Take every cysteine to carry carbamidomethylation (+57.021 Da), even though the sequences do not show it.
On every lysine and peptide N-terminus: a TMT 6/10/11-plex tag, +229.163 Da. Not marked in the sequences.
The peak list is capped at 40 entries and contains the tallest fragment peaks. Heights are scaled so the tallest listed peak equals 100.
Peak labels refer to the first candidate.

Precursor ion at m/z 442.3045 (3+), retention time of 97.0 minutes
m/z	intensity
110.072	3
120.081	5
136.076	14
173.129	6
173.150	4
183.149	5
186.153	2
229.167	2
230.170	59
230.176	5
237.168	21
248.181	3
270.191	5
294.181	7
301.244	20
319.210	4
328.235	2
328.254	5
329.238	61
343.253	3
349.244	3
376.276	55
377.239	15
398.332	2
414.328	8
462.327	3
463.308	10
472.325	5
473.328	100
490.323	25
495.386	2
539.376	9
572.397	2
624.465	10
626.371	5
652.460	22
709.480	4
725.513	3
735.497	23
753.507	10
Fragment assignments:
ion	m/z
y1 +K	376.276
y2 +P	473.328
y2(2+)	237.168
y3 +V	572.397
b1 +V	329.238
b3 +LP	539.376
b4 +I	652.460
b5 +T	753.507
y7-NH3(2+)	490.323
b5-H2O	735.497
a1	301.244
a2	414.328
a4	624.465
a5	725.513
intact tag	230.170
Possible identities:
1. VLPITVPK - almost certain
Elemental formula: C58[13C]8H115N11[15N]2O14; Calculated mass: 1323.8896 Da; Mass error: +1.6 ppm; Share of listed intensity explained: 78%; Cleavages seen: 6 of 7; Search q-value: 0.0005; Order not fixed by the main ion series: L2-P3

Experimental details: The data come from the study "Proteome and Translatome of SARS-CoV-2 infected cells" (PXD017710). In terms of species, the sample is from Homo sapiens. Experimental condition: run type: fraction series; material: cells; fraction: 8. Proteolysis was carried out with trypsin. The fragmentation method was HCD, and the measurements were made on Q Exactive HF.